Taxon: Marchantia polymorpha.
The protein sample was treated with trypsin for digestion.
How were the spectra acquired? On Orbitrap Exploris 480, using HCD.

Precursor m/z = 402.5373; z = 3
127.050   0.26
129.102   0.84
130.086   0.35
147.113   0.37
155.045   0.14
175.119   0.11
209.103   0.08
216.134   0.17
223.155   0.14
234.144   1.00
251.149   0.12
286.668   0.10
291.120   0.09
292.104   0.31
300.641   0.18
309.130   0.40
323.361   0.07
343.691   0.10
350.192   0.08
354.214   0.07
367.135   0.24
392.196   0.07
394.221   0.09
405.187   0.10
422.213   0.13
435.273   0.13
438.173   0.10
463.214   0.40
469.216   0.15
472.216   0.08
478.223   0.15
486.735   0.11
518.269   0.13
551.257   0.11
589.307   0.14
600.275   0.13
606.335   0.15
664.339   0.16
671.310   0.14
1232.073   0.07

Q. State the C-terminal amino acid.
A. K (lysine).

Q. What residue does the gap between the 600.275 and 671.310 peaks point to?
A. A residue mass of 71.037, that of alanine (A), matches the observed gap of 71.035.

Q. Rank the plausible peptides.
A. GNHILAHGGDSK [99%]

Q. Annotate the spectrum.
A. y2 at 234.144; y1-H2O at 129.102; y5 at 463.214; b3 at 309.130; y1 at 147.113; y1-NH3 at 130.086; b3-NH3 at 292.104; internal HGGD at 367.135; y6++ at 300.641; y2-H2O at 216.134; b6 at 606.335; b10-NH3++ at 478.223; y7 at 671.310; b6-NH3 at 589.307; b2-NH3 at 155.045; internal HI-CO at 223.155; y6 at 600.275; b5-NH3 at 518.269; b4 at 422.213; internal HILA at 435.273; internal HI at 251.149; b10++ at 486.735; b4-NH3 at 405.187; b3-H2O at 291.120; a4 at 394.221; internal AH at 209.103; b8-NH3++ at 392.196

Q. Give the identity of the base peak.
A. For m/z 234.144, the assignment is y2: the last 2 residues (SK), charge 1+.

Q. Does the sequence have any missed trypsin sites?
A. Missed sites: 0.

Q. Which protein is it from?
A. non-specific serine/threonine protein kinase (AXG93_4085s1070, A0A176WKD5), residues 217 to 228; the same sequence is also encoded elsewhere (other genes: 1).